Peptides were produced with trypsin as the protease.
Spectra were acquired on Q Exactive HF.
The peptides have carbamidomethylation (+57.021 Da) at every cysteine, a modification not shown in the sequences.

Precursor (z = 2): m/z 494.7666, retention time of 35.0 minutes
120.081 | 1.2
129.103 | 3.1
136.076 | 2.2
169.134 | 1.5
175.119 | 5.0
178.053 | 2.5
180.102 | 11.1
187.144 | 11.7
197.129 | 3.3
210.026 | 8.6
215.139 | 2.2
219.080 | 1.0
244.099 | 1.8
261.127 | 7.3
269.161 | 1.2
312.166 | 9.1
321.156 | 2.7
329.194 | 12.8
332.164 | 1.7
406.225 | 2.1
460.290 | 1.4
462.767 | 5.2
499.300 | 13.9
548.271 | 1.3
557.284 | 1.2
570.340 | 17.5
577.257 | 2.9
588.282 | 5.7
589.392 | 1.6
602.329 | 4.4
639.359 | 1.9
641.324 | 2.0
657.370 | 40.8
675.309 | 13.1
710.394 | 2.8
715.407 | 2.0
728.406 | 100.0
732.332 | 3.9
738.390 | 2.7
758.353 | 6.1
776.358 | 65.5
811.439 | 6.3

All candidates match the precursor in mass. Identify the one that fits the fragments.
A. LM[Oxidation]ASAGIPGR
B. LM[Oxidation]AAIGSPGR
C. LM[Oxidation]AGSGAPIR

A - LM[Oxidation]ASAGIPGR. Matched b and y fragment ions: 8 for A, 6 for B and 6 for C.

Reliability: 99%
Labelled peaks: 728.41 -> y8, 657.37 -> y7, 570.34 -> y6, 499.30 -> y5, 329.19 -> y3, 312.17 -> y3-NH3, 261.13 -> b2, 811.44 -> y9-CH4SO, 462.77 -> p-CH4SO++, 175.12 -> y1, 197.13 -> b2-CH4SO, 710.39 -> y8-H2O, 639.36 -> y7-H2O, 332.16 -> b3, 219.08 -> int. M[Oxidation]A